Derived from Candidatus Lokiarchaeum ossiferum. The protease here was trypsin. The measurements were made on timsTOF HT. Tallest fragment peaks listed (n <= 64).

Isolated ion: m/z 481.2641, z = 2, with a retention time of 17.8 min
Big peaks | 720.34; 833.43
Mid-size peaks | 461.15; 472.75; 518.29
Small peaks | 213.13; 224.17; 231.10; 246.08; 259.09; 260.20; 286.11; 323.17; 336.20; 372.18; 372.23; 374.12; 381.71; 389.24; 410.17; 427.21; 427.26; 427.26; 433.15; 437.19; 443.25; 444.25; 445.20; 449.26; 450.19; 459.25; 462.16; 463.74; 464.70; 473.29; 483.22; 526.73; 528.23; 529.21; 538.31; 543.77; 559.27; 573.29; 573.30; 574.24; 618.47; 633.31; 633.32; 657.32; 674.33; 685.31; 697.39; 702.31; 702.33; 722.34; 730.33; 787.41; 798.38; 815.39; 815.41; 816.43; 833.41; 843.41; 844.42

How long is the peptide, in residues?
Length: 8 residues.

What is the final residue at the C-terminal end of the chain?
Lysine, i.e. K.

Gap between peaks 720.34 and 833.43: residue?
Gap 113.09: leucine or isoleucine (L/I), residue mass 113.08.

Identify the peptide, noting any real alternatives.
KISDEELK
Confidence: secure, 99%

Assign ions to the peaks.
b2-H2O at 224.17, y2 at 260.20, internal-EEL at 372.18, internal-DEE at 374.12, y3 at 389.24, b4-NH3 at 427.21, b4 at 444.25, internal-SDEE at 461.15, p-NH3(2+) at 472.75, y4 at 518.29, b5 at 573.29, y5 at 633.31, a6 at 674.33, b6-NH3 at 685.31, b6 at 702.33, y6 at 720.34, a7 at 787.41, b7-NH3 at 798.38, b7 at 815.41, y7 at 833.43

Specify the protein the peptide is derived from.
Glutamyl-tRNA(Gln) amidotransferase subunit E (gatE, A0ABY6HRA0), residues 592 to 599.

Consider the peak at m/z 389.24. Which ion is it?
m/z 389.24 is identified as y3, representing the last 3 residues (ELK), charge 1+.

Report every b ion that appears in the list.
b4, b5, b6 and b7.

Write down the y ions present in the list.
y2, y3, y4, y5, y6 and y7.